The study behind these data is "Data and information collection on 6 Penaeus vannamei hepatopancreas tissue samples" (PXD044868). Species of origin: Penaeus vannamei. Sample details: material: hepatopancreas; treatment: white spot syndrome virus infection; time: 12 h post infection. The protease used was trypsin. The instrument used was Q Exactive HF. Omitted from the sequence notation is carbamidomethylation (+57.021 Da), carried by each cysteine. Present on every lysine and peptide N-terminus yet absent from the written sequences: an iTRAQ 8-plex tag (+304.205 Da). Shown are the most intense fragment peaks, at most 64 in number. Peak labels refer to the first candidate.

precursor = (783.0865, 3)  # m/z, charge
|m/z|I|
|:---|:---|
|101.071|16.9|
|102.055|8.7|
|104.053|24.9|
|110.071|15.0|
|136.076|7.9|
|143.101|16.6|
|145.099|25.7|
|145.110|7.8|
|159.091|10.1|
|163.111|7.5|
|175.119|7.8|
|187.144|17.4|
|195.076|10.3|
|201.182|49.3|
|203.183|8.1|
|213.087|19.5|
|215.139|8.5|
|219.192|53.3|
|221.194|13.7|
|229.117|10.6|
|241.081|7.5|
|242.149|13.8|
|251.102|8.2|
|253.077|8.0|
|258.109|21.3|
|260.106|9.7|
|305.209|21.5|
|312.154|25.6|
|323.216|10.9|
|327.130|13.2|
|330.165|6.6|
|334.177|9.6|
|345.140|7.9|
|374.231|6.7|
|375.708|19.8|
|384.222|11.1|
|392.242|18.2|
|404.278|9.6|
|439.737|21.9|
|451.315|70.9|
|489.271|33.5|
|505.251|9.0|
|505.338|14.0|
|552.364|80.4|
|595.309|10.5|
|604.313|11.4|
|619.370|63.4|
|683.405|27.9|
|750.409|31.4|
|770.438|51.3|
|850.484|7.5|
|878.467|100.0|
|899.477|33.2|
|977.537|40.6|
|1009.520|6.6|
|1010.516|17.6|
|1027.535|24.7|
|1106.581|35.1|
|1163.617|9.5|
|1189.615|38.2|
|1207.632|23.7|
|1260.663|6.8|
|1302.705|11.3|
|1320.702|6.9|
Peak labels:
- b5, 878.47
- y2, 552.36
- y1, 451.32
- b3, 619.37
- y4, 770.44
- b6, 977.54
- b8-18, 1189.62
- b7, 1106.58
- y5, 899.48
- b4, 750.41
- y3, 683.41
- internal VET-18, 312.15
- imm. M, 104.05
- y6, 1027.54
- b8, 1207.63
- whole tag, 305.21
- internal QE, 258.11
- b1, 392.24
- y6-17, 1010.52
- internal TI-28, 187.14
- imm. Q, 101.07
- internal IQ, 242.15
- internal QES-18, 327.13
- b9-18, 1302.71
- internal VE, 229.12
- internal MQ, 260.11
- imm. E, 102.06
- internal TI, 215.14
- internal QES, 345.14
- b9, 1320.70
- y6-18, 1009.52
- internal VET, 330.17
Peptide: SLNMQVETIQESMTK
Est. probability: 0.99
Runners-up: none in contention
Modifications: only the fixed ones | Molecular formula: C85[13C]14H171N25[15N]2O33S2 | Theoretical neutral mass: 2346.2384 Da | Error: -0.3 ppm | Matched intensity: 65% | Cleavages seen: 13 of 14 | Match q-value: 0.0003 | Taxon: Penaeus vannamei | Neutral mass: 2346.238 Da